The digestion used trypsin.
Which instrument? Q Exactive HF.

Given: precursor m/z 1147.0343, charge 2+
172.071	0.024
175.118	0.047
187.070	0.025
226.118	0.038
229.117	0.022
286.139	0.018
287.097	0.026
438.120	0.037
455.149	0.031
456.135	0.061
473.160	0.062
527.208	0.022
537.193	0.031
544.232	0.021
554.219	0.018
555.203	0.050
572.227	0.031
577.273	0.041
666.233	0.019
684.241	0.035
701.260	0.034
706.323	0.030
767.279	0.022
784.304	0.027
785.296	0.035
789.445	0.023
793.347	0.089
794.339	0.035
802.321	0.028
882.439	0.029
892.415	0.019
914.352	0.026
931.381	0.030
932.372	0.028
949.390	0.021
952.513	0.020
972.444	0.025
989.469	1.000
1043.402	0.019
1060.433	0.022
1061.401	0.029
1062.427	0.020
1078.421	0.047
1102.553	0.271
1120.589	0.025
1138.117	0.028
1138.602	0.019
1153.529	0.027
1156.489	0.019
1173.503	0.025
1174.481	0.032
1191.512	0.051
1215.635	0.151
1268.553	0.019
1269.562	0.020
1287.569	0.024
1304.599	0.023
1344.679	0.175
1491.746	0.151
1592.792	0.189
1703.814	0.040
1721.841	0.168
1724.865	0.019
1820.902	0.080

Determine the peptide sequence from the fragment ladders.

A neutral mass of 2292.054 Da follows from the precursor at m/z 1147.0343 with charge 2+.

y series, C-terminal residue first, counted from water plus a proton (19.018):
y1 175.118: +156.100 = R
y 577.273: +402.155 = a gap, not read here
y 706.323: +129.050 = E
y 793.347: +87.024 = S
y 892.415: +99.068 = V
y 989.469: +97.054 = P
y 1102.553: +113.084 = L/I
y 1215.635: +113.082 = L/I
y 1344.679: +129.044 = E
y 1491.746: +147.067 = F
y 1592.792: +101.046 = T
y 1721.841: +129.049 = E
y 1820.902: +99.061 = V
Gap from the last y ion to MH+: 472.16 = a gap, not read here

b series read N-terminus first; origin at a proton (1.007):
b2 172.071: +171.064 = a gap that could be G + N
b3 287.097: +115.026 = D
b 473.160: +186.063 = a gap that could be W, or A + D, or E + G
b 572.227: +99.067 = V
b 802.321: +230.094 = a gap that could be E + T, or M + V
b 949.390: +147.069 = F
b 1078.421: +129.031 = E
b 1191.512: +113.091 = L/I
b 1304.599: +113.087 = L/I

So far the sequence reads {171.064}D{186.063}VETFELLPVSE{402.155}R, with masses in place of the unread parts. I and L are not distinguished.

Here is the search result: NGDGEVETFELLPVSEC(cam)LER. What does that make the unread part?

NG weighs 171.064, for the gap of 171.064.
GE weighs 186.064, for the gap of 186.063.
C(cam)LE weighs 402.157, for the gap of 402.155.
Its calculated mass is 2292.058 Da, and the precursor gives 2292.054.

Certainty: 99%
Peak labels: 172.071 b2+ | 175.118 y1+ | 187.070 GE internal | 229.117 EV internal | 286.139 GEV internal | 287.097 b3+ | 455.149 b5-H2O+ | 456.135 b5-NH3+ | 473.160 b5+ | 544.232 a6+ | 554.219 b6-H2O+ | 555.203 b6-NH3+ | 572.227 b6+ | 577.273 y4+ | 684.241 b7-NH3+ | 706.323 y5+ | 784.304 b8-H2O+ | 785.296 b8-NH3+ | 793.347 y6+ | 802.321 b8+ | 892.415 y7+ | 931.381 b9-H2O+ | 949.390 b9+ | 972.444 y8-NH3+ | 989.469 y8+ | 1061.401 b10-NH3+ | 1078.421 b10+ | 1102.553 y9+ | 1173.503 b11-H2O+ | 1174.481 b11-NH3+ | 1191.512 b11+ | 1215.635 y10+ | 1287.569 b12-NH3+ | 1304.599 b12+ | 1344.679 y11+ | 1491.746 y12+ | 1592.792 y13+ | 1703.814 y14-H2O+ | 1721.841 y14+ | 1820.902 y15+